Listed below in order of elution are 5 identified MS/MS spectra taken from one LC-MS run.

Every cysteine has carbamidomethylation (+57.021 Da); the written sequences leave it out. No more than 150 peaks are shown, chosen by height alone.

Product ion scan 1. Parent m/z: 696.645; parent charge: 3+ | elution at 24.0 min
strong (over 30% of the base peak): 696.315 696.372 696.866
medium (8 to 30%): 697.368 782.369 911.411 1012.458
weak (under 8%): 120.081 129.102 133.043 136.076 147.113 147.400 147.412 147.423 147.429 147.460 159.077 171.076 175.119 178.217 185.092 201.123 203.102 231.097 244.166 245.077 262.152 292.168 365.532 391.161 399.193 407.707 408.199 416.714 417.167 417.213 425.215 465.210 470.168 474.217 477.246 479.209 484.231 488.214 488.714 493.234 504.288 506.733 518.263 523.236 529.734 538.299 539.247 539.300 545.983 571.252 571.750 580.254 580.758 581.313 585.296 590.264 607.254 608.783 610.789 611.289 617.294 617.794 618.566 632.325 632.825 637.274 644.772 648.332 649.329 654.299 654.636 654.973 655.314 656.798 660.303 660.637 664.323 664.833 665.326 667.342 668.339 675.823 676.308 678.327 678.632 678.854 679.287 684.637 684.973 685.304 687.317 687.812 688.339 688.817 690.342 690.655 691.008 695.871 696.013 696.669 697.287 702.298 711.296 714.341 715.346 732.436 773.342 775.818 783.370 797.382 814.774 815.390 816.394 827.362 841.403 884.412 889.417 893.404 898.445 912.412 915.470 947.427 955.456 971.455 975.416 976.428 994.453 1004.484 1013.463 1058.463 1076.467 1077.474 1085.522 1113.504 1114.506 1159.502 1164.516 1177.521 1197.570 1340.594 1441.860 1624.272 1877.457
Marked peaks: 175.119 is y1; 262.152 is y2; 425.215 is y3; 538.299 is y4; 667.342 is y5; 782.369 is y6; 911.411 is y7; 1012.458 is y8; 506.733 is y8 2+; 1113.504 is y9; 637.274 is y10 2+; 585.296 is b5; 714.341 is b6; 815.390 is b7; 408.199 is b7 2+; 975.416 is b8; 488.214 is b8 2+; 1076.467 is b9; 1177.521 is b10; 711.296 is b12 2+; 775.818 is b13 2+; 893.404 is y7-H2O; 994.453 is y8-H2O; 679.287 is y11-NH3 2+; 797.382 is b7-H2O; 399.193 is b7-H2O 2+; 479.209 is b8-H2O 2+; 1058.463 is b9-H2O; 529.734 is b9-H2O 2+; 1159.502 is b10-H2O; 580.254 is b10-H2O 2+; 644.772 is b11-H2O 2+; 702.298 is b12-H2O 2+; 947.427 is a8; 185.092 is TT-H2O internal; 203.102 is TT internal; 231.097 is ET internal; 245.077 is ED internal; 133.043 is C(cam) immonium; 136.076 is Y immonium; 488.714 is b8 2+ iso1; 539.300 is y4 iso1; 580.758 is b10-H2O 2+ iso1; 668.339 is y5 iso1; 715.346 is b6 iso1; 783.370 is y6 iso1; 816.394 is b7 iso1; 912.412 is y7 iso1; 976.428 is b8 iso1; 1013.463 is y8 iso1; 1077.474 is b9 iso1; 1114.506 is y9 iso1
Top candidate: LERGEETCTTEDEIYSR, near certain, 99%
Mods: only the fixed ones | Intensity explained: 29%

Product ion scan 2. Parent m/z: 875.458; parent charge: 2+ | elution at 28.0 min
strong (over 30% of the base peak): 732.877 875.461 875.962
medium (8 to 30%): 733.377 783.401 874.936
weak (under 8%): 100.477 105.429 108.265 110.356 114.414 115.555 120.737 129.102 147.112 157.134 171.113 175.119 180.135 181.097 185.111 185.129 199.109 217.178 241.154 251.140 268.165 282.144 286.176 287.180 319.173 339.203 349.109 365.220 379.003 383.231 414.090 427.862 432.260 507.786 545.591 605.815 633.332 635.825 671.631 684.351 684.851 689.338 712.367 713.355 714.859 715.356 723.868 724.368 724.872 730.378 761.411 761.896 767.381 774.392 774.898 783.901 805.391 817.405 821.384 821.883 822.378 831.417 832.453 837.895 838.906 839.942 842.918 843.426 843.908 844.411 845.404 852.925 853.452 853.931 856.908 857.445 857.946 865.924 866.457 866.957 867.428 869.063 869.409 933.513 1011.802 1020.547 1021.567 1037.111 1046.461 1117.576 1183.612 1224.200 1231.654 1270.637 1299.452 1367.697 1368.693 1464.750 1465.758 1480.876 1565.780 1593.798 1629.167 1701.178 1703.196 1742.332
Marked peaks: 175.119 is y1; 319.173 is y3; 432.260 is y4; 633.332 is y6; 933.513 is y9; 1020.547 is y10; 1183.612 is y11; 1270.637 is y12; 635.825 is y12 2+; 1367.697 is y13; 684.351 is y13 2+; 1464.750 is y14; 732.877 is y14 2+; 1565.780 is y15; 783.401 is y15 2+; 839.942 is y16 2+; 185.129 is b2; 286.176 is b3; 383.231 is b4; 730.378 is b7; 817.405 is b8; 723.868 is y14-H2O 2+; 724.368 is y14-NH3 2+; 774.392 is y15-H2O 2+; 268.165 is b3-H2O; 365.220 is b4-H2O; 712.367 is b7-H2O; 157.134 is a2; 866.457 is precursor-H2O 2+; 875.461 is precursor 2+; 171.113 is LG internal; 181.097 is TP-H2O internal; 199.109 is TP internal; 282.144 is PPS internal; 287.180 is b3 iso1; 684.851 is y13 2+ iso1; 724.872 is y14-NH3 2+ iso1; 733.377 is y14 2+ iso1; 774.898 is y15-H2O 2+ iso1; 783.901 is y15 2+ iso1; 866.957 is precursor-H2O 2+ iso1; 875.962 is precursor 2+ iso1; 1368.693 is y13 iso1; 1465.758 is y14 iso1
Top candidate: ALTPPSYSTAKNSLGSR, very likely, 90%
Mods: none | Intensity explained: 92%

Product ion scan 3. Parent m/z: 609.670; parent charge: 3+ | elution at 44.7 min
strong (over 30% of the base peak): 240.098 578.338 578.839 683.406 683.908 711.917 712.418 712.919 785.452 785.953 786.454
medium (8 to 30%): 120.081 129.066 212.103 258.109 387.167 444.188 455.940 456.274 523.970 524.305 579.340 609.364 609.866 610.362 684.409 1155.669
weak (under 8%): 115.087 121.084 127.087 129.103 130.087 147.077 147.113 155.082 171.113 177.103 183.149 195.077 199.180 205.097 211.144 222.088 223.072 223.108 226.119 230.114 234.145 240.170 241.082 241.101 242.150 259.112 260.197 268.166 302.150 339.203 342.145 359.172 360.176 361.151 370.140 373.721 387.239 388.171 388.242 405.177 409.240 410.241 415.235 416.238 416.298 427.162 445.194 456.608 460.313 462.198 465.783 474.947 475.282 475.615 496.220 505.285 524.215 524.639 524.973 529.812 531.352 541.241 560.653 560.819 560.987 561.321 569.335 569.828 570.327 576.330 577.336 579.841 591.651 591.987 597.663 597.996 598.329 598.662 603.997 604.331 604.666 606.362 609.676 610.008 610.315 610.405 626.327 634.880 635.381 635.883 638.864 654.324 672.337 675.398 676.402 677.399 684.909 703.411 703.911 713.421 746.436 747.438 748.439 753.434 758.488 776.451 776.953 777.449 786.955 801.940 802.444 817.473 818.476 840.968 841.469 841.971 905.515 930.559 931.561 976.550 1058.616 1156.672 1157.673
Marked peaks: 147.113 is y1; 260.197 is y2; 416.298 is y3; 576.330 is y4; 675.398 is y5; 746.436 is y6; 373.721 is y6 2+; 817.473 is y7; 409.240 is y7 2+; 930.559 is y8; 465.783 is y8 2+; 1058.616 is y9; 529.812 is y9 2+; 1155.669 is y10; 578.338 is y10 2+; 634.880 is y11 2+; 683.406 is y12 2+; 711.917 is y13 2+; 474.947 is y13 3+; 785.452 is y14 2+; 523.970 is y14 3+; 258.109 is b2; 405.177 is b3; 462.198 is b4; 672.337 is b6; 129.103 is y1-H2O; 130.087 is y1-NH3; 569.828 is y10-NH3 2+; 840.968 is y15-NH3 2+; 240.098 is b2-H2O; 241.082 is b2-NH3; 387.167 is b3-H2O; 444.188 is b4-H2O; 541.241 is b5-H2O; 654.324 is b6-H2O; 230.114 is a2; 603.997 is precursor-NH3 3+; 127.087 is GP-CO internal; 155.082 is GP internal; 171.113 is AV internal; 177.103 is FG-CO internal; 183.149 is PL-CO internal; 205.097 is FG internal; 211.144 is PL internal; 226.119 is PQ internal; 242.150 is QL internal; 268.166 is GPL internal; 302.150 is FGP internal; 339.203 is LPQ internal; 410.241 is PQLA internal; 415.235 is FGPL internal; 120.081 is F immonium; 121.084 is F immonium iso1; 241.101 is b2-H2O iso1; 259.112 is b2 iso1; 388.171 is b3-H2O iso1; 416.238 is FGPL internal iso1; 445.194 is b4-H2O iso1; 475.282 is y13 3+ iso1; 475.615 is y13 3+ iso2; 524.305 is y14 3+ iso1; 524.639 is y14 3+ iso2; 524.973 is y14 3+ iso3; 570.327 is y10-NH3 2+ iso1; 577.336 is y4 iso1; 578.839 is y10 2+ iso1; 579.340 is y10 2+ iso2; 579.841 is y10 2+ iso3; 604.331 is precursor-NH3 3+ iso1; 604.666 is precursor-NH3 3+ iso2; 635.381 is y11 2+ iso1; 635.883 is y11 2+ iso2; 676.402 is y5 iso1; 683.908 is y12 2+ iso1; 684.409 is y12 2+ iso2; 684.909 is y12 2+ iso3; 712.418 is y13 2+ iso1; 712.919 is y13 2+ iso2; 713.421 is y13 2+ iso3; 747.438 is y6 iso1; 748.439 is y6 iso2; 785.953 is y14 2+ iso1; 786.454 is y14 2+ iso2; 786.955 is y14 2+ iso3; 818.476 is y7 iso1; 841.469 is y15-NH3 2+ iso1; 841.971 is y15-NH3 2+ iso2; 931.561 is y8 iso1; 1156.672 is y10 iso1; 1157.673 is y10 iso2
Top candidate: EQFGPLPQLAAVCRLK, near certain, 99%
Mods: only the fixed ones | Intensity explained: 85%

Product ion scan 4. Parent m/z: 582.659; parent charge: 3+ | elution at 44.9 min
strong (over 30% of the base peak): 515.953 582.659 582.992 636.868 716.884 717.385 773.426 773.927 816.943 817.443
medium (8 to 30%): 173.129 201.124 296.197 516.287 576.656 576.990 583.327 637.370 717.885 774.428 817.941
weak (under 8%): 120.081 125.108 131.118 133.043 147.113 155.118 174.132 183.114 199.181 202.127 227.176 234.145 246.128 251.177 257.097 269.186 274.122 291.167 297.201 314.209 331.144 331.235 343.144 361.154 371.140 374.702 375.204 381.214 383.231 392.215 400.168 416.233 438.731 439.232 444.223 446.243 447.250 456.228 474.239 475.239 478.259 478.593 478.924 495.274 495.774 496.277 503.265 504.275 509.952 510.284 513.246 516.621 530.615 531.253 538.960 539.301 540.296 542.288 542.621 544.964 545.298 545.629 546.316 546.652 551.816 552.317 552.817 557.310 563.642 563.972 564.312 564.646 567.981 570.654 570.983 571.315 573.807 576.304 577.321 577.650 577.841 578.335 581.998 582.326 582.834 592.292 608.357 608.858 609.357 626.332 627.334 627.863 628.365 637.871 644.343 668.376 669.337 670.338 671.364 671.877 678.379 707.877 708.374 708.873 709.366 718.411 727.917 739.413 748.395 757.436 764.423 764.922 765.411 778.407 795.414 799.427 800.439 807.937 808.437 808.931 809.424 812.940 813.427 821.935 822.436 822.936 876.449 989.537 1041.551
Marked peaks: 147.113 is y1; 234.145 is y2; 291.167 is y3; 392.215 is y4; 592.292 is y6; 748.395 is y7; 374.702 is y7 2+; 876.449 is y8; 438.731 is y8 2+; 989.537 is y9; 495.274 is y9 2+; 551.816 is y10 2+; 608.357 is y11 2+; 636.868 is y12 2+; 716.884 is y13 2+; 478.259 is y13 3+; 773.426 is y14 2+; 515.953 is y14 3+; 816.943 is y15 2+; 544.964 is y15 3+; 201.124 is b2; 314.209 is b3; 474.239 is b4; 644.343 is b6; 757.436 is b7; 577.841 is b10 2+; 800.439 is b15 2+; 627.863 is y12-H2O 2+; 707.877 is y13-H2O 2+; 708.374 is y13-NH3 2+; 764.423 is y14-H2O 2+; 807.937 is y15-H2O 2+; 183.114 is b2-H2O; 296.197 is b3-H2O; 456.228 is b4-H2O; 513.246 is b5-H2O; 626.332 is b6-H2O; 739.413 is b7-H2O; 173.129 is a2; 446.243 is a4; 576.656 is precursor-H2O 3+; 582.659 is precursor 3+; 199.181 is LL-CO internal; 227.176 is LL internal; 246.128 is LC-CO internal; 274.122 is LC internal; 331.144 is LCG internal; 343.144 is SLC-H2O internal; 361.154 is SLC internal; 133.043 is C(cam) immonium; 174.132 is a2 iso1; 202.127 is b2 iso1; 297.201 is b3-H2O iso1; 375.204 is y7 2+ iso1; 439.232 is y8 2+ iso1; 447.250 is a4 iso1; 475.239 is b4 iso1; 478.593 is y13 3+ iso1; 478.924 is y13 3+ iso2; 495.774 is y9 2+ iso1; 496.277 is y9 2+ iso2; 516.287 is y14 3+ iso1; 516.621 is y14 3+ iso2; 545.298 is y15 3+ iso1; 545.629 is y15 3+ iso2; 552.317 is y10 2+ iso1; 552.817 is y10 2+ iso2; 576.990 is precursor-H2O 3+ iso1; 577.321 is precursor-H2O 3+ iso2; 582.992 is precursor 3+ iso1; 583.327 is precursor 3+ iso2; 608.858 is y11 2+ iso1; 609.357 is y11 2+ iso2; 627.334 is b6-H2O iso1; 628.365 is y12-H2O 2+ iso1; 637.370 is y12 2+ iso1; 637.871 is y12 2+ iso2; 708.873 is y13-NH3 2+ iso1; 717.385 is y13 2+ iso1; 717.885 is y13 2+ iso2; 764.922 is y14-H2O 2+ iso1; 773.927 is y14 2+ iso1; 774.428 is y14 2+ iso2; 808.437 is y15-H2O 2+ iso1; 817.443 is y15 2+ iso1; 817.941 is y15 2+ iso2
Top candidate: LSLCGLLLQRAETGSK, near certain, 99%
Mods: only the fixed ones | Intensity explained: 95%

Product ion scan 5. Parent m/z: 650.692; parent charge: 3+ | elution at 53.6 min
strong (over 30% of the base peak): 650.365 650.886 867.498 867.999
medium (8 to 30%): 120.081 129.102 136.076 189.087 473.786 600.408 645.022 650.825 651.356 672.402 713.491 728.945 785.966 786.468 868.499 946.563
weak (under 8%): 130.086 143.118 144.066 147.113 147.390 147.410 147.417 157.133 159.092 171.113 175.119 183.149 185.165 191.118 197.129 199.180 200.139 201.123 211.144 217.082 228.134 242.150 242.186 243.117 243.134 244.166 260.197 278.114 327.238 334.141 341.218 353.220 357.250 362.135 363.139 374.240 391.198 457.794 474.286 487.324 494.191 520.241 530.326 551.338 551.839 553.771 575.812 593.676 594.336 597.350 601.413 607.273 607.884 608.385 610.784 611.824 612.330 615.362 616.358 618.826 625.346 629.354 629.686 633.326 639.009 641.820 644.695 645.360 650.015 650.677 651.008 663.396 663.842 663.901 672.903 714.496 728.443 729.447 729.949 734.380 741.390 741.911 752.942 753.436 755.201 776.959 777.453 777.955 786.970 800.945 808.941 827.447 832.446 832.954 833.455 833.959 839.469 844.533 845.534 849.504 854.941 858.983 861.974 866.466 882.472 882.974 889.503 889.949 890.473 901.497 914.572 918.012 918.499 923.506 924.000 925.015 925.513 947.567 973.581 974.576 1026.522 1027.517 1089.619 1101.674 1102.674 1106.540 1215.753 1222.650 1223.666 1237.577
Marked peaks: 147.113 is y1; 260.197 is y2; 374.240 is y3; 487.324 is y4; 244.166 is y4 2+; 600.408 is y5; 713.491 is y6; 357.250 is y6 2+; 844.533 is y7; 973.581 is y8; 1101.674 is y9; 551.338 is y9 2+; 607.884 is y10 2+; 672.402 is y11 2+; 728.945 is y12 2+; 785.966 is y13 2+; 867.498 is y14 2+; 217.082 is b2; 494.191 is b4; 607.273 is b5; 1106.540 is b9; 553.771 is b9 2+; 1237.577 is b10; 129.102 is y1-H2O; 130.086 is y1-NH3; 242.186 is y2-H2O; 663.396 is y11-H2O 2+; 776.959 is y13-H2O 2+; 777.453 is y13-NH3 2+; 858.983 is y14-NH3 2+; 362.135 is b3-H2O; 610.784 is b10-NH3 2+; 189.087 is a2; 644.695 is precursor-H2O 3+; 645.022 is precursor-NH3 3+; 200.139 is NI-CO internal; 228.134 is NI internal; 243.134 is IE internal; 278.114 is YN internal; 341.218 is LLN internal; 391.198 is YNI internal; 520.241 is YNIE internal; 136.076 is Y immonium; 363.139 is b3-H2O iso1; 551.839 is y9 2+ iso1; 601.413 is y5 iso1; 608.385 is y10 2+ iso1; 645.360 is precursor-NH3 3+ iso1; 663.901 is y11-H2O 2+ iso1; 672.903 is y11 2+ iso1; 714.496 is y6 iso1; 729.447 is y12 2+ iso1; 729.949 is y12 2+ iso2; 777.955 is y13-NH3 2+ iso1; 786.468 is y13 2+ iso1; 786.970 is y13 2+ iso2; 845.534 is y7 iso1; 867.999 is y14 2+ iso1; 868.499 is y14 2+ iso2; 974.576 is y8 iso1; 1102.674 is y9 iso1
Top candidate: DTYNIEIKEMLLLNLK, near certain, 99%
Mods: none | Intensity explained: 47%

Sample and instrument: Sample details: run type: standard. Fragmentation = HCD. These are synthetic peptides, not a digest.